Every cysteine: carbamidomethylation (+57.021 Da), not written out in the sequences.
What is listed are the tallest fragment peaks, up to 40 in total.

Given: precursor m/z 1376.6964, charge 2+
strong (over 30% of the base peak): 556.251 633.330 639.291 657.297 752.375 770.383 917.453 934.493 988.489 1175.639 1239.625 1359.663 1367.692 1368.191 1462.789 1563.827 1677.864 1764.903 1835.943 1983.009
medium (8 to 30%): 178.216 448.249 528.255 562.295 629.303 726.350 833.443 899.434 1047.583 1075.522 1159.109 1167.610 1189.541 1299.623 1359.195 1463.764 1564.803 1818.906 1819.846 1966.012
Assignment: FAAEHTIFASNTSSLQITSIANATTR, 0.99
Mods: none
Calculated mass: 2751.3828 Da
Error: -1.6 ppm
Share of listed intensity explained: 85%
Cleavages seen: 16 of 25
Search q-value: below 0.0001
Protein match: Hydroxyacyl-coenzyme A dehydrogenase, mitochondrial (HADH, Q16836)
Position in protein: 137-162
Protein's organism: Homo sapiens
What each peak is:
448.249  y4
528.255  a5
556.251  b5
562.295  y5
629.303  a6
633.330  y6
639.291  b6-H2O
657.297  b6
752.375  b7-H2O
770.383  b7
833.443  y8
899.434  b8-H2O
917.453  b8
934.493  y9
988.489  b9
1047.583  y10
1075.522  b10
1159.109  y22-NH3++
1167.610  y22++
1175.639  y11
1367.692  parent-H2O++
1368.191  parent-NH3++
1462.789  y14
1563.827  y15
1677.864  y16
1764.903  y17
1818.906  b17
1835.943  y18
1966.012  y19-NH3
1983.009  y19

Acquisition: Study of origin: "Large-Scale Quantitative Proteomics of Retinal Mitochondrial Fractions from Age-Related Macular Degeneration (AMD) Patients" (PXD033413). The sample was sourced from Homo sapiens. Recorded for this sample: material: retinal pigment epithelium, organelle-enriched fraction; clinical group: early AMD (Minnesota Grading System stage 2). The proteins were cleaved with trypsin. The data come from Orbitrap Fusion Lumos.